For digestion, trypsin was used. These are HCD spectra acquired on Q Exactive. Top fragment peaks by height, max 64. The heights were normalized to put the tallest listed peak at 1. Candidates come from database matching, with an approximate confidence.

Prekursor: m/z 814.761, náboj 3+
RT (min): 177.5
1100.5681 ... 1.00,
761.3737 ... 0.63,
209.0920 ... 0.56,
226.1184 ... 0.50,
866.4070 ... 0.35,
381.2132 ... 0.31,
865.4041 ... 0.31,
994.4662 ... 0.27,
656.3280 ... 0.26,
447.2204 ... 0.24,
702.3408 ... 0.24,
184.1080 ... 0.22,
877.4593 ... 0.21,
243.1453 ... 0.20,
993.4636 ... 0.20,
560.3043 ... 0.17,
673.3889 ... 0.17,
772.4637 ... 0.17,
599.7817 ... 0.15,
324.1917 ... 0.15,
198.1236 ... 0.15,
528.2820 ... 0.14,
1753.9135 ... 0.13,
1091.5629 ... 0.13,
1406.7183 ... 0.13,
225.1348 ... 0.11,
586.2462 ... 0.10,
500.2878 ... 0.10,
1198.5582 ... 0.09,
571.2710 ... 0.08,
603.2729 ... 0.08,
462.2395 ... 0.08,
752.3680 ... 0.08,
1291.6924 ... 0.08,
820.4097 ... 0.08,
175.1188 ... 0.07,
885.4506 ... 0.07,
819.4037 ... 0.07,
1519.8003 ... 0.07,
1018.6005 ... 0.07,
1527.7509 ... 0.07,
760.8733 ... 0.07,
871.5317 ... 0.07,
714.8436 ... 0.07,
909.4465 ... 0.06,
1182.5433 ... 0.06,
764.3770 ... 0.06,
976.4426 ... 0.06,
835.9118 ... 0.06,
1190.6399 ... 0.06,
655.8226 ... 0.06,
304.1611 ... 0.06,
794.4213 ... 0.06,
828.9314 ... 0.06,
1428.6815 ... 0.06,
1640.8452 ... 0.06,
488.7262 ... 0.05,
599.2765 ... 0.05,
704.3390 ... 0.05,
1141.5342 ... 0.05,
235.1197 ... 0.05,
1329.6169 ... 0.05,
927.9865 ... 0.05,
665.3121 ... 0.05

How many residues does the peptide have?
Its length is 22 residues.

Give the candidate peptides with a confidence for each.
NKPTFTPHLDTGDFVIVVNAEK [0.95]

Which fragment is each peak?
225.1348 is b2-H2O, 226.1184 is b2-NH3, 243.1453 is b2, 447.2204 is int. PTFT, 462.2395 is b8^2+, 560.3043 is y5, 772.4637 is y7, 828.9314 is y15^2+, 835.9118 is b15^2+, 871.5317 is y8, 877.4593 is y16^2+, 927.9865 is y17^2+, 1018.6005 is y9, 1091.5629 is y20-H2O^2+, 1100.5681 is y20^2+, 1190.6399 is y11, 1291.6924 is y12, 1406.7183 is y13, 1519.8003 is y14, 1753.9135 is y16